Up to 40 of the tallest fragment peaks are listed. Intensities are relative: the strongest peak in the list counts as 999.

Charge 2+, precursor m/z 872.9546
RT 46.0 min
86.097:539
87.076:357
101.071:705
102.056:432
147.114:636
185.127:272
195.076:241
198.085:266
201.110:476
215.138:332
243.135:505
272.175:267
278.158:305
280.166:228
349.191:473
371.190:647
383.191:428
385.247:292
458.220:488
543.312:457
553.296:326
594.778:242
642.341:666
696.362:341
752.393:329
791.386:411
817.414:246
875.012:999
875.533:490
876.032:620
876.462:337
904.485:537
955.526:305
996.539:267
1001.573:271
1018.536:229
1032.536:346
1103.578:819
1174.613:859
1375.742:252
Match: LEQSLAAQLAELEAMK
Match confidence: high
Other contenders: none close
Mods: none
Chemical formula: C75H129N19O26S
Theoretical neutral mass: 1743.9077 Da
Bonds covered: 11 of 15
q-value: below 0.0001
From protein: Transcriptional regulator MvaT, P16 subunit (PP_3693, Q88GM8)
Neutral mass: 1743.895 Da
Order not fixed by the main ion series: L1-E2, A10-E13
Annotated peaks: y1 = 147.114 | y2 = 278.158 | y3 = 349.191 | y7 = 791.386 | y8 = 904.485 | y9 = 1032.536 | y10 = 1103.578 | y11 = 1174.613 | b2 = 243.135 | b3 = 371.190 | b4 = 458.220 | b6 = 642.341 | b5-H2O = 553.296 | b7-NH3 = 696.362 | a2 = 215.138 | internal-LA = 185.127 | immonium L/I = 86.097 | immonium Q = 101.071 | immonium E = 102.056

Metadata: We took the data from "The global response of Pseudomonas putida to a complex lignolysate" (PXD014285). The analysed material came from Pseudomonas putida KT2440. Experimental condition: strain: KT2440; material: cell pellet; time: 10 hours. The peptides result from digestion with trypsin. Instrument for these spectra: 6550 iFunnel Q-TOF LC/MS.